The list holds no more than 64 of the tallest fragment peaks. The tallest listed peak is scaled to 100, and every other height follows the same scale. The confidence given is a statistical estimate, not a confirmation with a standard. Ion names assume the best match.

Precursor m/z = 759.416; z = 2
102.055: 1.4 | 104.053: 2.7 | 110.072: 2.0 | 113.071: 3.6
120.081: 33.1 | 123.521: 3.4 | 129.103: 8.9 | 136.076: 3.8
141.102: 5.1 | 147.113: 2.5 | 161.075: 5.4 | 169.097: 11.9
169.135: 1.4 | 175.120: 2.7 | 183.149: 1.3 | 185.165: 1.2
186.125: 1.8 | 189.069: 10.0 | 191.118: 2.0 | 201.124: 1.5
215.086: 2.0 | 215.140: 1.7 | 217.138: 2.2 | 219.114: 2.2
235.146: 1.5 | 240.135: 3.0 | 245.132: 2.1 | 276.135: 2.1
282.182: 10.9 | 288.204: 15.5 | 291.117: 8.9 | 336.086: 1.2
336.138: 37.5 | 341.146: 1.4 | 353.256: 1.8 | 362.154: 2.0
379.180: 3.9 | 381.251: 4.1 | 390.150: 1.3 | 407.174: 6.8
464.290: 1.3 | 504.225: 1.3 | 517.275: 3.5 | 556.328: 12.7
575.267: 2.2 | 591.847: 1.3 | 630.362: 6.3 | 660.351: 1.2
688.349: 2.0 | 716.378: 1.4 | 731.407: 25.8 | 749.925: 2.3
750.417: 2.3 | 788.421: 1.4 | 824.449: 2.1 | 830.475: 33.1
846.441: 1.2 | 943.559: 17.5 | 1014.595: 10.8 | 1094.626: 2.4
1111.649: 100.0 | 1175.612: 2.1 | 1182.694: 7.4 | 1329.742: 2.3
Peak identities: y1 = 175.120 | y2 = 288.204 | y4 = 517.275 | y5 = 630.362 | y6 = 731.407 | y7 = 830.475 | y8 = 943.559 | y9 = 1014.595 | y10 = 1111.649 | y10++ = 556.328 | y11 = 1182.694 | y11++ = 591.847 | b2 = 189.069 | b3 = 336.138 | b4 = 407.174 | b5 = 504.225 | b6 = 575.267 | b7 = 688.349 | y10-NH3 = 1094.626 | a2 = 161.075 | a4 = 379.180 | a7 = 660.351 | int. AP-CO = 141.102 | int. AP = 169.097 | int. FA-CO = 191.118 | int. VT = 201.124 | int. TI = 215.140 | int. FA = 219.114 | int. APA = 240.135 | int. PAI = 282.182 | int. PAIV = 381.251 | imm M = 104.053 | imm F = 120.081
Leading candidate: GMFAPAIVTINDLR - 99%
Cleavages seen: 11 of 13
Organism: Methanococcus maripaludis
Precursor neutral mass: 1516.817 Da

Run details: The study covers Nitratidesulfovibrio vulgaris str. Hildenborough and Methanococcus maripaludis S2. Experimental condition: treatment: monoculture; material: whole cells; medium: CCMA medium, anaerobic, 37 °C; time: stationary phase. Peptides were generated by digestion with trypsin. The spectra come from Orbitrap Exploris 480, and fragmentation was by HCD.